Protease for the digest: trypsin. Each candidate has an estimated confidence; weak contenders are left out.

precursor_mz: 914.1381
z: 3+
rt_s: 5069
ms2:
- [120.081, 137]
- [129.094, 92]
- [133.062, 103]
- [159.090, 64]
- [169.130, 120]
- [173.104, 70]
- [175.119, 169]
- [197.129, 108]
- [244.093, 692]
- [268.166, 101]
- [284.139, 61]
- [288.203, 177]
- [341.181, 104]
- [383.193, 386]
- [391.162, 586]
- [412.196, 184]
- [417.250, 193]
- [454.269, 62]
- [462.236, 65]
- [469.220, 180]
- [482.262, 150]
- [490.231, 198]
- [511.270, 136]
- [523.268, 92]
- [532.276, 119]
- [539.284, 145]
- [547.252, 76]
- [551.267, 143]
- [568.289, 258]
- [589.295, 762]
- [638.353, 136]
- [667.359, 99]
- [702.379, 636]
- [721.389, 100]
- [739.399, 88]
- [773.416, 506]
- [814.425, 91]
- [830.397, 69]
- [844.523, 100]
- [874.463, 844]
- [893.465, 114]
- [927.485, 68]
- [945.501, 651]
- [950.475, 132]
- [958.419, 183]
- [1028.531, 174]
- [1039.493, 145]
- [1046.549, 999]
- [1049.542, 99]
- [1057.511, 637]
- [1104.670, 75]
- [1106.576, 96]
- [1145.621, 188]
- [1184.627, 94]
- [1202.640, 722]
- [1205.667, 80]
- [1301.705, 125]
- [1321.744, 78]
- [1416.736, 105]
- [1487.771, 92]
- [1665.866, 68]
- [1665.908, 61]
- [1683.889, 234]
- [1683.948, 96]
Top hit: DQFVGPWQVPVADVGVTATALGDEIR, probability 0.99
Modified residues: none; Elemental formula: C123H190N32O39; Share of listed intensity explained: 80%; Bonds covered: 20 of 25; Order taken from the database: D1-Q2, P6-V9, P10-V11
Fragment assignments: y10+ = 1046.549; y8+ = 874.463; y5+ = 589.295; y12+ = 1202.640; b2+ = 244.093; y9+ = 945.501; b9+ = 1057.511; y6+ = 702.379; b3+ = 391.162; y7+ = 773.416; internal-PVAD = 383.193; y17+ = 1683.889; b4+ = 490.231; y3+ = 417.250; y11+ = 1145.621; internal-PWQ = 412.196; internal-GPWQ = 469.220; y2+ = 288.203; y10-H2O+ = 1028.531; y1+ = 175.119; internal-PVADV = 482.262; internal-PVADVG = 539.284; b9-H2O+ = 1039.493; imm(F) = 120.081; internal-PWQV = 511.270; y13+ = 1301.705; y4+ = 532.276; internal-VP = 197.129; y14+ = 1416.736; internal-PVA = 268.166; y12-H2O+ = 1184.627; y15+ = 1487.771; b5+ = 547.252; y9-H2O+ = 927.485; a4+ = 462.236; imm(W) = 159.090; internal-PW = 284.139